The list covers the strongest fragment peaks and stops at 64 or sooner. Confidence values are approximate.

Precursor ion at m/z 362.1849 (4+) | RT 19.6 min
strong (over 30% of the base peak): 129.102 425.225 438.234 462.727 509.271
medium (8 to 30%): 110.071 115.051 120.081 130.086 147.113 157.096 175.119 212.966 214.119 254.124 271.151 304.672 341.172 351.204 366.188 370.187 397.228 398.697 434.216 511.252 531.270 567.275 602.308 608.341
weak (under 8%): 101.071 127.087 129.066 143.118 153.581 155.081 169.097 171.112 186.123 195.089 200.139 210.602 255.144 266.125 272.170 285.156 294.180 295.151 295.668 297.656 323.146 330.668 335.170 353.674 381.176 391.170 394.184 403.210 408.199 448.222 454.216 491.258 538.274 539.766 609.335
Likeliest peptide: NRPGPGAGHAQMPR 0.99
PTMs: none | Mass error: -0.1 ppm | Explained intensity: 39% | Cleavages seen: 12 of 13 | Observed mass: 1444.710 Da
Fragment annotation:
m/z 101.071: immonium Q
m/z 110.071: immonium H
m/z 175.119: y1
m/z 254.124: b2-NH3
m/z 255.144: y2-NH3
m/z 266.125: AGH internal
m/z 271.151: b2
m/z 272.170: y2
m/z 323.146: GAGH internal
m/z 341.172: y10+++
m/z 370.187: y6++
m/z 394.184: GHAQ internal
m/z 397.228: a4
m/z 398.697: y7++
m/z 403.210: y3
m/z 408.199: b4-NH3
m/z 425.225: b4
m/z 434.216: y8++
m/z 454.216: y9-NH3++
m/z 462.727: y9++
m/z 511.252: y10++
m/z 531.270: y4
m/z 539.766: y11++
m/z 602.308: y5
Likely also present: GGVASGFK/2 at m/z 361.70, with b2 115.051, y1 147.113, b3 214.119, b4 285.156, y2 294.180, y3 351.204, y4 438.234, y5 509.271, y6 608.341

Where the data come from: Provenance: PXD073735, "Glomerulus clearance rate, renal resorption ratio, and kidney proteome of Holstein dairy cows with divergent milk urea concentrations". The biological material was derived from Bos taurus. Sample details: strain: German Holstein; material: kidney cortex and medulla; medium: total mixed ration, 15% crude protein. The peptides come from proteins digested with trypsin. Instrument: Q Exactive HF.